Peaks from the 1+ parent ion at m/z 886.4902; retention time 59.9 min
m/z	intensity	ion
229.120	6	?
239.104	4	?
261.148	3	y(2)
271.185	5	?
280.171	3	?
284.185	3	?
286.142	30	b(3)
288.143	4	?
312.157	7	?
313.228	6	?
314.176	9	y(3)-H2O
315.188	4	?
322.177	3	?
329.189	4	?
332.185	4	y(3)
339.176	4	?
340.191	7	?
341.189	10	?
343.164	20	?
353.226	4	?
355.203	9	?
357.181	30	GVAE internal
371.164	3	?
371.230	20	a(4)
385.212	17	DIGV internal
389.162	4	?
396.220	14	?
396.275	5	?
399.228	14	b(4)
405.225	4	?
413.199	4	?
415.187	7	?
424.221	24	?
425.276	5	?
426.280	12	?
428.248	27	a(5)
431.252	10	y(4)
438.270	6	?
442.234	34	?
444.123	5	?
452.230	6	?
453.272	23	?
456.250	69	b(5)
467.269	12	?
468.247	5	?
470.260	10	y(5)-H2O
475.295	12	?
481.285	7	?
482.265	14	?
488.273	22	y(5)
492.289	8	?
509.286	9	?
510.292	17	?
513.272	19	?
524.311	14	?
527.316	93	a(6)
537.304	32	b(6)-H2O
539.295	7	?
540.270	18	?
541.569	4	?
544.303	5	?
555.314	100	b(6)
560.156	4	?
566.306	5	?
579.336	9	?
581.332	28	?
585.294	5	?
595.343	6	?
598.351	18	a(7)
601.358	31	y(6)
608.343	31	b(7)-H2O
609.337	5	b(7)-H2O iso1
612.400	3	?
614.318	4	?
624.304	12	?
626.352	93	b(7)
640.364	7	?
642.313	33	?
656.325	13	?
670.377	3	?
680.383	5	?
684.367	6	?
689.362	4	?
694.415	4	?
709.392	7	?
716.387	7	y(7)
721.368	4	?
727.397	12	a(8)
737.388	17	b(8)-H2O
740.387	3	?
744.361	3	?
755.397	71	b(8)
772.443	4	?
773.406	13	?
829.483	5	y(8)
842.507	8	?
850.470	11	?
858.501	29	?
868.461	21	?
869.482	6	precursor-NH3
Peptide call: GLDIGVAEI
Probability correct: 99%
Modified residues: none
Elemental formula: C39H67N9O14
Theoretical neutral mass: 885.4807 Da
Cleavages seen: 8 of 8
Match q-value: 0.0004
Protein match: Zinc finger protein 318 (ZNF318, Q5VUA4)
Taxon: Homo sapiens
Measured neutral mass: 885.483 Da
Stretches of unproven order: none

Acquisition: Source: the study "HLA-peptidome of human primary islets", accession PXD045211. The sample was obtained from Homo sapiens. The sample: material: pancreatic islets; clinical group: non-diabetic donor; treatment: none (untreated); extract: HLA class I-bound peptides (W6/32 immunoprecipitation). Peptides analyzed as is, no protease digest. These spectra were measured on timsTOF SCP.